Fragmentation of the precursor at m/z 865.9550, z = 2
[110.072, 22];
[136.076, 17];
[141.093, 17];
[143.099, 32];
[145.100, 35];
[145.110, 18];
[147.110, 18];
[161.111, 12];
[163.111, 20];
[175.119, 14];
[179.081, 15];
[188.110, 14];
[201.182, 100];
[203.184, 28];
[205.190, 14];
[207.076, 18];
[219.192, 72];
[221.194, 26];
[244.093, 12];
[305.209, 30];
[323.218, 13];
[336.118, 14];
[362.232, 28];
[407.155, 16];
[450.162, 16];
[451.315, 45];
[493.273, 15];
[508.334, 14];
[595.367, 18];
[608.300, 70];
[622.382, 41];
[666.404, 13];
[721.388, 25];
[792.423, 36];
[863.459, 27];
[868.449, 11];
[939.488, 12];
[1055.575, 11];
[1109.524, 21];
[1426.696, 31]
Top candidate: (itraq8)-GMDLAAMDGNK(itraq8) (very high, 99%)
PTMs: an iTRAQ 8-plex tag on the N-terminus and an iTRAQ 8-plex tag on K11; Theoretical neutral mass: 1729.8953 Da; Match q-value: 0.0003; Precursor neutral mass: 1729.895 Da; Residues the ladder does not order: M7-D8, G9-N10
Identified fragments: 362.232 = b1+, 451.315 = y1+, 493.273 = b2+, 608.300 = b3+, 622.382 = y3+, 721.388 = b4+, 792.423 = b5+, 863.459 = b6+, 868.449 = y5+, 939.488 = y6+, 1109.524 = b8+

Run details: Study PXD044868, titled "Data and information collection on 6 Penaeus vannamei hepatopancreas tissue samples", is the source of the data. Material from Penaeus vannamei was analysed. The sample: material: hepatopancreas; treatment: white spot syndrome virus infection; time: 12 h post infection. Protease: trypsin. Data were collected on Q Exactive HF.